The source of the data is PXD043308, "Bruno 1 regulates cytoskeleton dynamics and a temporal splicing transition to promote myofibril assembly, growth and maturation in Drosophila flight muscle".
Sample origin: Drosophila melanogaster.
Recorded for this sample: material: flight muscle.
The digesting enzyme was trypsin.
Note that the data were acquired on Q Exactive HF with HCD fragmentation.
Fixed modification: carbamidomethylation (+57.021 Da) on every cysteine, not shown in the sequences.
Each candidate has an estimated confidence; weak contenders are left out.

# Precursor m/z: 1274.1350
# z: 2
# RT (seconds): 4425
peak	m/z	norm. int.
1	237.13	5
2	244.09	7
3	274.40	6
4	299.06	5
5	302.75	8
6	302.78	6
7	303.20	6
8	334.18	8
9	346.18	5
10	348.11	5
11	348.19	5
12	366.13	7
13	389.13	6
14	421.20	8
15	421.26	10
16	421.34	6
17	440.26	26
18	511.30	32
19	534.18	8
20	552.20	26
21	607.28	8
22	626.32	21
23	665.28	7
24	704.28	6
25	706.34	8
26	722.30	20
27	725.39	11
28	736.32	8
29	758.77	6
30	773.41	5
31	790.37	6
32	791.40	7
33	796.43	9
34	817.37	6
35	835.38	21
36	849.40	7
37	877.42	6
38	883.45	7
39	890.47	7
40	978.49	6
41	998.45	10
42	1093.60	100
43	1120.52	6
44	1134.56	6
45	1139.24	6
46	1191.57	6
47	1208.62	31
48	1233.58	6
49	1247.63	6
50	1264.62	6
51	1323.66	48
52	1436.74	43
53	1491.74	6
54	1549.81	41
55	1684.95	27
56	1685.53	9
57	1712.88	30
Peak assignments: 237.13 internal HV, 303.20 y3, 334.18 b3, 366.13 internal YSD, 389.13 internal SDAD, 421.20 b4, 440.26 y4, 511.30 y5, 607.28 b6, 626.32 y6, 704.28 b7-H2O, 722.30 b7, 725.39 y7, 796.43 y8, 817.37 b8-H2O, 835.38 b8, 883.45 y9, 998.45 b9, 1093.60 y11, 1208.62 y12, 1323.66 y13, 1436.74 y14, 1549.81 y15, 1712.88 y16
Rank 1: AVYSDADLYLLDDPLSAVDAHVGK [0.99]
Chemical formula: C114H175N27O39
Mass error: +0.5 ppm
Intensity explained: 67%
Backbone bonds with an ion: 17 of 23
From protein: ABC-type glutathione-S-conjugate transporter (MRP, Q7KTC0)
Location: 784-807
Organism: Drosophila melanogaster
Order not shown by the fragments: A1-Y3, D5-A6, P14-L15, V22-K24